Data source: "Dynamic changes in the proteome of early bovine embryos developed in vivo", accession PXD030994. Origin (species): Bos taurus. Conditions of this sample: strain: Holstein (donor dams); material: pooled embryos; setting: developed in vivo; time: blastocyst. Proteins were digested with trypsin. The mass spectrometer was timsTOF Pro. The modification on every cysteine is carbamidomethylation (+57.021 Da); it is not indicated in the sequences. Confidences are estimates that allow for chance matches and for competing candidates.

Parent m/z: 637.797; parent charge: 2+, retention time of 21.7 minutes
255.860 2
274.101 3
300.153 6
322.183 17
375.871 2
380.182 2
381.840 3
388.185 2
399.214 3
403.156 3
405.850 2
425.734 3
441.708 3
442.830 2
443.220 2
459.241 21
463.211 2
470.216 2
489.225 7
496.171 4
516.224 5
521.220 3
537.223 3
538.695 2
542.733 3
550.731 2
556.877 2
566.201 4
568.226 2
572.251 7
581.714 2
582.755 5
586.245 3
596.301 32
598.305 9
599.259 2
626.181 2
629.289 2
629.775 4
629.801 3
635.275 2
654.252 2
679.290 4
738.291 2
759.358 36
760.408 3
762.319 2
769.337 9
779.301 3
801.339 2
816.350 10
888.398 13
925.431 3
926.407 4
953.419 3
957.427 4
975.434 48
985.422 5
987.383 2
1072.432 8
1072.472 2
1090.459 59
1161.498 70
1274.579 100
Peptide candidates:
1. IADSEYHHFR (prob. 99%)
Elemental formula: C57H79N17O17
Monoisotopic mass: 1273.5840 Da
Share of listed intensity explained: 78%
Bond coverage: 9 of 9
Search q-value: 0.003
Neutral mass: 1273.579 Da
Termini: one end was not made by the enzyme
Residues whose order the peaks leave open: none
Fragment assignments: internal-ADS 274.10, b3+ 300.15, y2+ 322.18, y5++ 380.18, y3+ 459.24, b5+ 516.22, y8-NH3++ 537.22, b9++ 550.73, y9-H2O++ 572.25, y4+ 596.30, precursor-NH3++ 629.29, b6+ 679.29, y5+ 759.36, b7+ 816.35, y6+ 888.40, b8+ 953.42, y7-H2O+ 957.43, y7+ 975.43, y8-H2O+ 1072.43, y8+ 1090.46, y9+ 1161.50, precursor+ 1274.58